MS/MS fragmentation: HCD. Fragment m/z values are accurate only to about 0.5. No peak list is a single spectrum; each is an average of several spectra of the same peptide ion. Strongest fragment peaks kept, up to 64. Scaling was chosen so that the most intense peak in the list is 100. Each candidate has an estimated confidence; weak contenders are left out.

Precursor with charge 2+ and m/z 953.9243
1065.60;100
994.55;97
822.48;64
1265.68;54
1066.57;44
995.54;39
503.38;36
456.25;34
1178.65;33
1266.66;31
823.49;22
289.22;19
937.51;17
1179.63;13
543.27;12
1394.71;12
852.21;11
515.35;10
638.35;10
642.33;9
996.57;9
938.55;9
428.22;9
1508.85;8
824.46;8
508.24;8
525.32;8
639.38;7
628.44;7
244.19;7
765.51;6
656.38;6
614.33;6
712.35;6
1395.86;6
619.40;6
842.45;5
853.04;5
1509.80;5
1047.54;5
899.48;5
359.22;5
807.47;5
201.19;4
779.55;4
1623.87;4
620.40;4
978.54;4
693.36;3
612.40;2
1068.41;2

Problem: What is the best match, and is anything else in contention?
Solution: DAPDNESLAGDGFDTINR
Conf.: firm

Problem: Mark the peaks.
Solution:
- y2, 289.22
- y4, 503.38
- a6, 614.33
- b6, 642.33
- b7-NH3, 712.35
- y6, 765.51
- y7, 822.48
- y7 isotope, 823.49
- b8, 842.45
- y16-H2O++, 852.21
- y8, 937.51
- y8 isotope, 938.55
- y9, 994.55
- y9 isotope, 995.54
- y10-H2O, 1047.54
- y10, 1065.60
- y10 isotope, 1066.57
- b11-NH3, 1068.41
- y11, 1178.65
- y11 isotope, 1179.63
- y12, 1265.68
- y12 isotope, 1266.66
- y13, 1394.71
- y13 isotope, 1395.86
- y14, 1508.85
- y14 isotope, 1509.80
- y15, 1623.87

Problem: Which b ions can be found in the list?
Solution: b6 and b8.